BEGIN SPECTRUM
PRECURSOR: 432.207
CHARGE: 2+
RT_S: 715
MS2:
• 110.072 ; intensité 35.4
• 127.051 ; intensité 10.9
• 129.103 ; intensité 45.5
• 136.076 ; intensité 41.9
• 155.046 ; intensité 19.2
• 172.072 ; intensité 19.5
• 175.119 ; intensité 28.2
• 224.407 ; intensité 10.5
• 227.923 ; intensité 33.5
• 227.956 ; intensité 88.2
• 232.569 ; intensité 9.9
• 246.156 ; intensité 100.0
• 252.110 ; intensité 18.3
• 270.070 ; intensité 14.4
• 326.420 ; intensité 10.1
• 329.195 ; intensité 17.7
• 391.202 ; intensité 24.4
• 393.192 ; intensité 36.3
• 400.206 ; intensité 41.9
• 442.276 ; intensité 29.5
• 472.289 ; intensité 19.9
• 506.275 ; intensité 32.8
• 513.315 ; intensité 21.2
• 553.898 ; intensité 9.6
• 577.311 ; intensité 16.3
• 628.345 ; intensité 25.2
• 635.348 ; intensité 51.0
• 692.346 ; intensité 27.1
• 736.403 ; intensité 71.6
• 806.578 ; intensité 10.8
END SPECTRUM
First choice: GNDAIM[Oxidation]AR (confidence 0.99)
Share of listed intensity explained: 47%
Cleavages seen: 6 of 7
Order not shown by the fragments: G1-N2
Fragment matches:
y1: 175.119
y2: 246.156
y3: 393.192
y4: 506.275
y5: 577.311
y6: 692.346
b2: 172.072
y3-CH4SO: 329.195
y4-CH4SO: 442.276
y5-CH4SO: 513.315
y6-CH4SO: 628.345
b2-NH3: 155.046
b3-NH3: 270.070
prec-CH4SO^2: 400.206

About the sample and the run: The study covers Mus musculus and Heterocephalus glaber. Sample conditions: extract: in-gel tryptic digest. Enzyme: trypsin. Run on Orbitrap Exploris 480, fragmented with HCD.